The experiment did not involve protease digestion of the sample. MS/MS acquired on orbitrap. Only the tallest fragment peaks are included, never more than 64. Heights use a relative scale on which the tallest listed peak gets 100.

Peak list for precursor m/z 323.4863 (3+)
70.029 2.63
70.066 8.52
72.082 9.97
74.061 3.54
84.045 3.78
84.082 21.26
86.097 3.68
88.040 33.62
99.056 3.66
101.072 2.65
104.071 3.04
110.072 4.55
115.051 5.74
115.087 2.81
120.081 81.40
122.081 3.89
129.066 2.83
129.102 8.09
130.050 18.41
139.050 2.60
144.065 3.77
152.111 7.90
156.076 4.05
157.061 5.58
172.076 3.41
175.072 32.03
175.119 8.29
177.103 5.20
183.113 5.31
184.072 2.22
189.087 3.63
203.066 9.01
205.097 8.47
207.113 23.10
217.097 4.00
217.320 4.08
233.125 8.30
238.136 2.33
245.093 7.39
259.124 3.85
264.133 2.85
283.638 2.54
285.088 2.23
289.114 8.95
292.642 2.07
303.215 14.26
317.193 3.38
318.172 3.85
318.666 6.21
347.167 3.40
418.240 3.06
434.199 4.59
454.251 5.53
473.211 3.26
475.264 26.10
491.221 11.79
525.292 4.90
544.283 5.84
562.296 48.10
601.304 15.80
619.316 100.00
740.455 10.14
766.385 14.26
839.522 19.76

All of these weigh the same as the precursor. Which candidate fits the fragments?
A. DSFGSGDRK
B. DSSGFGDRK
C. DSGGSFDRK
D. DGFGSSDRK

Candidate A. Per candidate, the matched b and y ions number 10 for A, 8 for B, 6 for C and 4 for D.

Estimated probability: 99%
Matched peaks: 74.061: y1++, 84.082: immonium K-NH3, 88.040: a1+, 120.081: immonium F, 129.102: y1-H2O+, 152.111: y2++, 175.072: a2+, 177.103: int(FG-CO), 203.066: b2+, 205.097: int(FG), 238.136: y4++, 303.215: y2+, 418.240: y3+, 475.264: y4+, 544.283: y5-H2O+, 562.296: y5+, 601.304: y6-H2O+, 619.316: y6+, 766.385: y7+